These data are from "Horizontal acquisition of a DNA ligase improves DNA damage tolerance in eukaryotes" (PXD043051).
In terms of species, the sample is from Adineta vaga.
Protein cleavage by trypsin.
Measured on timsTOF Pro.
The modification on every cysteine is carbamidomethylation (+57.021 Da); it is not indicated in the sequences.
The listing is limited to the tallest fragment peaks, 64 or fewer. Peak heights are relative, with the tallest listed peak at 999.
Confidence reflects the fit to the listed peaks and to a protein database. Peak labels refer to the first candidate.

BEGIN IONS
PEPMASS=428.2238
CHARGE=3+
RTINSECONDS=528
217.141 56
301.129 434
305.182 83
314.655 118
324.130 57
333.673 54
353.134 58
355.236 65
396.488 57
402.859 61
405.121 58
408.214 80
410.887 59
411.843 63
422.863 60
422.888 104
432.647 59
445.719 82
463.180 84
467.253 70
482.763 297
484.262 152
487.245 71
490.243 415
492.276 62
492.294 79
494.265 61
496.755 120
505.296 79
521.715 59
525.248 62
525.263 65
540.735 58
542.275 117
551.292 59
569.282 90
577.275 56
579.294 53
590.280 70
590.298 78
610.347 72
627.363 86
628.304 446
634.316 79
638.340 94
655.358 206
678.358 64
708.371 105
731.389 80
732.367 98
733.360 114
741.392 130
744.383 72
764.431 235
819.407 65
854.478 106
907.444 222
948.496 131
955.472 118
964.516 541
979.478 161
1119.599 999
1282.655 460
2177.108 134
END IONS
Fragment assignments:
- y3, 305.182
- y6, 628.304
- y6 2+, 314.655
- y7, 741.392
- y8, 854.478
- y10, 1119.599
- b2, 301.129
- b4, 542.275
- b5, 655.358
- b7, 907.444
- b9 2+, 525.263
- y9-H2O, 964.516
- y9-H2O 2+, 482.763
- y10-H2O 2+, 551.292
- b4-NH3, 525.248
- b5-NH3, 638.340
- b7-NH3 2+, 445.719
- a5, 627.363
- precursor, 1282.655
- int(HDA), 324.130
- int(QLL), 355.236
- int(HQLL), 492.294
Candidate peptides:
1) YHQLLHDAASK (confidence 0.99)
Modified residues: none
Mass error: +2.3 ppm
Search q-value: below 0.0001
Order not shown by the fragments: H6-D7, S10-K11